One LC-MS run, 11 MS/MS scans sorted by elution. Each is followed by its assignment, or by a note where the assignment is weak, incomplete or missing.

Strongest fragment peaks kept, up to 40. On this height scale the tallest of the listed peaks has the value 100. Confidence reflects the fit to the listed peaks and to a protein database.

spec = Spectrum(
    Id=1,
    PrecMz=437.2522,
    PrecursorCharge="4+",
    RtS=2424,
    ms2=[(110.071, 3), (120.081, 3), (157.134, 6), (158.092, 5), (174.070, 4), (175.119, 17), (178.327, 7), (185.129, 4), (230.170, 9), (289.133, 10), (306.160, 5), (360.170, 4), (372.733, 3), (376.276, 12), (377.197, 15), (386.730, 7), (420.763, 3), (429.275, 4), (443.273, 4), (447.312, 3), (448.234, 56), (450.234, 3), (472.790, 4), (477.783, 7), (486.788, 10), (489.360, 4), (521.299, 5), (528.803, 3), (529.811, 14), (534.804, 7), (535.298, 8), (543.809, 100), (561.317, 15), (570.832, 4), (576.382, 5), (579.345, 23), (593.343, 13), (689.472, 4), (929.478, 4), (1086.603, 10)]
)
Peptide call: (tmt)-KREELSNVLAAMR (tentative) or K(tmt)REELSNVLAAMR (tentative)
The site of the modification is ambiguous.
Identified fragments under the best match: b7(2+) 543.81; y4 448.23; y1 175.12; y5 561.32; y3 377.20; b8(2+) 593.34; b7 1086.60; b6(2+) 486.79; y2-NH3 289.13; intact tag 230.17; b7-NH3(2+) 535.30; b7-H2O(2+) 534.80; b6-H2O(2+) 477.78; b4(2+) 386.73; LA-CO internal 157.13; y2 306.16; y1-NH3 158.09; b5(2+) 443.27; y3-NH3 360.17; LA internal 185.13

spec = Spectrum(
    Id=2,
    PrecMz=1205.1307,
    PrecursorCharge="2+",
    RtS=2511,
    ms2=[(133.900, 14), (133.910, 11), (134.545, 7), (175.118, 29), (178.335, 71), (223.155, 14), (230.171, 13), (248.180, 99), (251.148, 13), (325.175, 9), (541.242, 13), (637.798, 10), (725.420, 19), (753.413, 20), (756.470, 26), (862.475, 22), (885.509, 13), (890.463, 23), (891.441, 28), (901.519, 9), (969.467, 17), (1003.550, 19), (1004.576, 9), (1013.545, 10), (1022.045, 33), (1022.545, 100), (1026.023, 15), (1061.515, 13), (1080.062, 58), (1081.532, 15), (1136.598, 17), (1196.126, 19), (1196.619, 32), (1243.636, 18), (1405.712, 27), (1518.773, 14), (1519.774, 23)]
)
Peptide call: (tmt)-HIDSAHLYNNEEQVGLAIR via the M+1 peak (good)
Identified fragments: precursor-NH3(2+) isotope 1196.62; y1 175.12; y12 1405.71; y7 756.47; b6 890.46; y13 isotope 1519.77; a6 862.48; b5 753.41; precursor-NH3(2+) 1196.13; b7 1003.55; y13 1518.77; y8 885.51; intact tag 230.17

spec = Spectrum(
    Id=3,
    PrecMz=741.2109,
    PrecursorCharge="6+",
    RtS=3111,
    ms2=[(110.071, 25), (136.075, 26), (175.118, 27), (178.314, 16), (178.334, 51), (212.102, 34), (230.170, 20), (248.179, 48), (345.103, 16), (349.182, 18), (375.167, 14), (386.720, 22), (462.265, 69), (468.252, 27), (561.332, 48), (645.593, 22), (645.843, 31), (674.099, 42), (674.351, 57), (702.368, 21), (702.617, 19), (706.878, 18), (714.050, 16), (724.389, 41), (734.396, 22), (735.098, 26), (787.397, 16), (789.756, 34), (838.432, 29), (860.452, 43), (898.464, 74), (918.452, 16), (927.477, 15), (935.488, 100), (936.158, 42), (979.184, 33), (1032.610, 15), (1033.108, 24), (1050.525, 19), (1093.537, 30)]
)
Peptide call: (tmt)-HGGYK(tmt)PSDEHK(tmt)TDLNPDNLQGGDDLDPNYVLSSR via the M+1 peak (good)
Identified fragments: y8 935.49; b18(3+) 898.46; y4 462.27; PNYVLS internal 674.35; y5 561.33; b17(3+) 860.45; b19(3+) 936.16; y6 724.39; b15(3+) 789.76; NP internal 212.10; b24(3+) 1093.54; y7 838.43; y1 175.12; y8(2+) 468.25; Imm-Y 136.08; Imm-H 110.07; intact tag 230.17; y9 1050.53; y3 349.18; b13(3+) 714.05; y8-NH3 918.45; GGDD internal 345.10; PNY internal 375.17

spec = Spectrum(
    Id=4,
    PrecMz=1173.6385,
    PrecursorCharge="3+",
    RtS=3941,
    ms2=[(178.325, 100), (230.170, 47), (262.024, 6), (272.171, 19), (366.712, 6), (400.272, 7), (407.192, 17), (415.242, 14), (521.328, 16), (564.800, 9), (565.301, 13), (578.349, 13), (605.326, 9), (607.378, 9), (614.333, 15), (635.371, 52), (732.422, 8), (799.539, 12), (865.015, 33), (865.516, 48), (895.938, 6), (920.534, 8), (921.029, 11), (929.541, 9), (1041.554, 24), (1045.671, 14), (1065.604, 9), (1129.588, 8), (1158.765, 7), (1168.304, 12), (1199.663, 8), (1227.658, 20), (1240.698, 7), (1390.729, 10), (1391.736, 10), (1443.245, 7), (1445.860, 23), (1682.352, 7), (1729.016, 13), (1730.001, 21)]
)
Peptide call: K(tmt)YGGPPPDSVYSGQQPSVGTEIFVGK(tmt)IPR (firm)
Identified fragments: b4 635.37; y14(2+) isotope 865.52; intact tag 230.17; y14(2+) 865.02; b8 1041.55; y11 1445.86; b10 1227.66; y2 272.17; PPPD internal 407.19; b2 521.33; b10(2+) 614.33; y7 1045.67; b6(2+) 415.24; y14 1729.02; b9(2+) isotope 565.30; b3 578.35; y5 799.54; y15-NH3(2+) isotope 921.03; b11 isotope 1391.74; b11 1390.73; b9(2+) 564.80; b10-H2O(2+) 605.33; a4 607.38; b5 732.42; y15-NH3(2+) 920.53; a10 1199.66; y5(2+) 400.27; y8 1158.77; b5(2+) 366.71; b15(2+) 895.94

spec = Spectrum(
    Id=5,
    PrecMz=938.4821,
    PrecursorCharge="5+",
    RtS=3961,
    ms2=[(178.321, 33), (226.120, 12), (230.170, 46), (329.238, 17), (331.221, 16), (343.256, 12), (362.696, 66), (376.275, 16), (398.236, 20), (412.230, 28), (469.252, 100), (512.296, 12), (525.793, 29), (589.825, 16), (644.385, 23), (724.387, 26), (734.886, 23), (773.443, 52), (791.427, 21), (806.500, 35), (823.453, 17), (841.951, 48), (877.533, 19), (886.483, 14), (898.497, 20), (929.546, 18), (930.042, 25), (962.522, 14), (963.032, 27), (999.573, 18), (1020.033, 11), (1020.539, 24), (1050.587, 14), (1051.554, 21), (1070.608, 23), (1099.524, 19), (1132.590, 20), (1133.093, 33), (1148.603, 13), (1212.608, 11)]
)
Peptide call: (tmt)-LEHDVNIQFPDK(tmt)DDGNQPQDQITITGYEK(tmt)NTEAAR via the M+1 peak (good)
Identified fragments: b6(2+) 469.25; b4(2+) 362.70; y13(2+) 841.95; intact tag 230.17; y18(2+) isotope 1133.09; b7(2+) 525.79; b5(2+) 412.23; y15(2+) isotope 963.03; b4 724.39; y16(2+) isotope 1020.54; y11(2+) 734.89; y12(2+) 791.43; y18(2+) 1132.59; y14(2+) 898.50; b5 823.45; b8(2+) 589.83; y15(2+) 962.52; b7 1050.59; QP internal 226.12; b1 343.26; b17(2+) 1212.61; y16(2+) 1020.03

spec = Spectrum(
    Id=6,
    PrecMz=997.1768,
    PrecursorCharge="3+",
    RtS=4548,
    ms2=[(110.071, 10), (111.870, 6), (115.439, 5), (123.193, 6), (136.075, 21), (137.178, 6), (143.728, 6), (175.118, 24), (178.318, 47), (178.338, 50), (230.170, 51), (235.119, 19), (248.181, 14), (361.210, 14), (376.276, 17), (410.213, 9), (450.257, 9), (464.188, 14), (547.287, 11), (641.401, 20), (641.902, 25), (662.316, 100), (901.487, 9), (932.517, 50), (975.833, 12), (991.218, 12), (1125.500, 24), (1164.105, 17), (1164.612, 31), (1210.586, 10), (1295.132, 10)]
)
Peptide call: (tmt)-MWDPHNDPNAQGDAFK(tmt)TLFVAR via the M+1 peak (good)
Identified fragments: b3 662.32; intact tag 230.17; y15(2+) 932.52; y19(2+) isotope 1164.61; y9(2+) isotope 641.90; b7 1125.50; y1 175.12; y9(2+) 641.40; PH internal 235.12; y19(2+) 1164.11; DPHN internal 464.19; b1 361.21; b2 547.29; Imm-H 110.07

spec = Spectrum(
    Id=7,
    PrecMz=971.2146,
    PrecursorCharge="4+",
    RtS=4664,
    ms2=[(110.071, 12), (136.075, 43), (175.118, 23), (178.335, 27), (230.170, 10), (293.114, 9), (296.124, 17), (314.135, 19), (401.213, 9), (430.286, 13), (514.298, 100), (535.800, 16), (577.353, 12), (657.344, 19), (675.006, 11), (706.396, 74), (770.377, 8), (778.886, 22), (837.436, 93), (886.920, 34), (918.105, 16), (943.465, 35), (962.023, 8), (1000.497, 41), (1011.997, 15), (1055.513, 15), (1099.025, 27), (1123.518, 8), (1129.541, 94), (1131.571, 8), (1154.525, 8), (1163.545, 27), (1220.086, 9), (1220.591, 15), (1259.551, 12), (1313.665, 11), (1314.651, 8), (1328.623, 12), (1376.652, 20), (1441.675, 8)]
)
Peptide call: (tmt)-SIFEMYEPSELESSHLTDQDNEIRATDLPER via the M+1 peak (firm)
Identified fragments: y4 514.30; b7 1129.54; b5 837.44; b4 706.40; Imm-Y 136.08; b6 1000.50; y16(2+) 943.47; y15(2+) 886.92; y19(2+) 1099.03; y20(2+) 1163.55; y1 175.12; y13(2+) 778.89; y24(2+) 1376.65; EPS internal 314.14; y11(2+) 657.34; EPS-H2O internal 296.12; y9(2+) 535.80; y24(3+) 918.11; y21(2+) isotope 1220.59; y17(2+) 1012.00; y18(2+) 1055.51; b2 430.29; b3 577.35; Imm-H 110.07; y17(3+) 675.01; y11 1313.67; intact tag 230.17; YE internal 293.11; y3 401.21; y21(2+) 1220.09; y13-NH3(2+) 770.38

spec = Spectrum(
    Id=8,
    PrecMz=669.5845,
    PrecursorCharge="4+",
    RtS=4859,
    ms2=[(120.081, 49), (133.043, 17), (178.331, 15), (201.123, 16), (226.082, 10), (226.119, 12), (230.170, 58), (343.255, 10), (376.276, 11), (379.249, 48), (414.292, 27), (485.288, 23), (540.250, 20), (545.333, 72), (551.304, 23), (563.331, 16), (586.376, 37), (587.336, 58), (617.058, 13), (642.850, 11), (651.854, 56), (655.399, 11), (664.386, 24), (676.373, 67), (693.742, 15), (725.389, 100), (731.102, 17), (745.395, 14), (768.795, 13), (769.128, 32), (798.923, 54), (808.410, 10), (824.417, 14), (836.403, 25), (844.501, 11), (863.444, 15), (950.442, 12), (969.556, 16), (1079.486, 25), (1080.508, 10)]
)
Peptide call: (tmt)-IAMMC(cam)NEFFEGFPDK(tmt)QPR (firm)
Identified fragments: y10(2+) 725.39; b3 545.33; b4 676.37; y8(2+) 587.34; intact tag 230.17; y9(2+) 651.85; y11(2+) 798.92; Imm-F 120.08; y4(2+) 379.25; b2 414.29; b5 836.40; b7 1079.49; y6(2+) 485.29; Imm-C(cam) 133.04; y12(2+) 863.44; QP internal 226.12; b6 950.44; y9-H2O(2+) 642.85; a5 808.41; b1 343.26

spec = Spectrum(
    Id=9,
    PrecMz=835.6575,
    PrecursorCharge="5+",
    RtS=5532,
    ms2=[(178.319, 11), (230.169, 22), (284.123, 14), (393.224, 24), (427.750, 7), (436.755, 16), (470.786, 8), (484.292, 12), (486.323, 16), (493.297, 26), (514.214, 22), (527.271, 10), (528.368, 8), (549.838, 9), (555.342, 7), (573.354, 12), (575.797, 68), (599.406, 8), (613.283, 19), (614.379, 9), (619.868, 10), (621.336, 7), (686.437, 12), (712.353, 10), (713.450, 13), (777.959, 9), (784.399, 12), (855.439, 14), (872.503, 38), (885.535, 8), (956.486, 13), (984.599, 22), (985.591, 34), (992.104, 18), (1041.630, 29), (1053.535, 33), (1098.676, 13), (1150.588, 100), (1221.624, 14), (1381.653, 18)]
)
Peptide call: K(tmt)QSLGELIGTLNAAK(tmt)VPADTEVVC(cam)APPTAYIDFAR (firm)
Identified fragments: y10 1150.59; y10(2+) 575.80; b6 872.50; b7 985.59; y9 1053.54; b16(2+) 1041.63; b7(2+) 493.30; y3 393.22; intact tag 230.17; PADTE internal 514.21; PADTEV internal 613.28; b15(2+) 992.10; y12 1381.65; b2 486.32; b6(2+) 436.76; y11 1221.62; PAD internal 284.12; y7 855.44; b8 1098.68; y8 956.49; b4 686.44; b3 573.35; b7-H2O(2+) 484.29; y6 784.40; y9(2+) 527.27; b10-H2O(2+) 619.87; NAAK(tmt) internal 614.38; b8(2+) 549.84; b13(2+) 777.96; AK(tmt)V internal 528.37; AAK(tmt)V internal 599.41; b6-H2O(2+) 427.75; y5 621.34; b3-H2O 555.34

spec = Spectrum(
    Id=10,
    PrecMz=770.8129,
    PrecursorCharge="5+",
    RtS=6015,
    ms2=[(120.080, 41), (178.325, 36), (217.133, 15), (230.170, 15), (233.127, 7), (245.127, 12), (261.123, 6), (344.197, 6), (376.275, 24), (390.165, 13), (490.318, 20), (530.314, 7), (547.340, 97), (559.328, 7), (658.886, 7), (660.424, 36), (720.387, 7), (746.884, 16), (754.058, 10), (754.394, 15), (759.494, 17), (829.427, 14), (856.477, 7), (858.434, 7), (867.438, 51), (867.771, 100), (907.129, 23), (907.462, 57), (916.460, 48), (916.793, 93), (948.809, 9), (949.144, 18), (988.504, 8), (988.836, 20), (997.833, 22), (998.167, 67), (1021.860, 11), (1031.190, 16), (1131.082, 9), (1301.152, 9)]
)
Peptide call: (tmt)-TLDSWRDEFLIQASPRDPENFPFVVLGNK(tmt) via the M+1 peak (good)
Identified fragments: b20(3+) isotope 867.77; y3 547.34; b21(3+) isotope 916.79; b23(3+) isotope 998.17; b20(3+) 867.44; b21(3+) 916.46; Imm-F 120.08; y4 660.42; y1 376.28; b23(3+) 997.83; y2 490.32; b22(3+) isotope 949.14; y5 759.49; b10(2+) 746.88; intact tag 230.17; FP-CO internal 217.13; b17(3+) isotope 754.39; b19(3+) 829.43; FP internal 245.13; b17(3+) 754.06; b22(3+) 948.81; b3 559.33; y3-NH3 530.31; PFV internal 344.20

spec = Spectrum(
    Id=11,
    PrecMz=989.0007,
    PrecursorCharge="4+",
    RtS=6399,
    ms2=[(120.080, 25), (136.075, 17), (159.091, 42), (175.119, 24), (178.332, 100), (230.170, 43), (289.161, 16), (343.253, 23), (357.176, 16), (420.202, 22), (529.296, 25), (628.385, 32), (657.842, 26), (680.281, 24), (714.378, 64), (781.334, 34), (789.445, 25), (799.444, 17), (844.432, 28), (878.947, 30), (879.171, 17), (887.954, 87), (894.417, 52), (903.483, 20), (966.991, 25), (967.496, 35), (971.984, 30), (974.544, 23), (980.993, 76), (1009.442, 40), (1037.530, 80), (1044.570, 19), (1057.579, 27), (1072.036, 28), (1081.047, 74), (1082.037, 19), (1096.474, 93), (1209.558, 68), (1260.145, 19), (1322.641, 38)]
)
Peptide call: (tmt)-IIGDGTRDPC(cam)LPYSWISPTTGIIISDLTMEMNR via the M+1 peak (firm)
Identified fragments: y9 1096.47; b14(2+) 887.95; b16(2+) 1037.53; b15(2+) 980.99; b17(2+) 1081.05; y10 1209.56; b11(2+) 714.38; y7 894.42; intact tag 230.17; Imm-W 159.09; y8 1009.44; y11 1322.64; y6 781.33; b4 628.39; b14-H2O(2+) 878.95; b15-H2O(2+) 971.98; b13(2+) 844.43; b17-H2O(2+) 1072.04; b8 1057.58; b10(2+) 657.84; b8(2+) 529.30; y1 175.12; y5 680.28; b1 343.25; y3 420.20; Imm-Y 136.08; y2 289.16; PTTG internal 357.18

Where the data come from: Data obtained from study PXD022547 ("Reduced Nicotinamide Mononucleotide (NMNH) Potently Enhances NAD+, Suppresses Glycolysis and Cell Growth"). Derived from Homo sapiens. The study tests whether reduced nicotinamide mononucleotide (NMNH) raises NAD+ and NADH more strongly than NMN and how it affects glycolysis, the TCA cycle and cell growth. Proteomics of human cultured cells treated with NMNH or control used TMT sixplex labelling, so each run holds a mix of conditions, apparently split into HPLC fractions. The sample: material: cultured cells. The peptides come from proteins digested with trypsin. The instrument in this experiment was Orbitrap Fusion Lumos; ions were fragmented by HCD.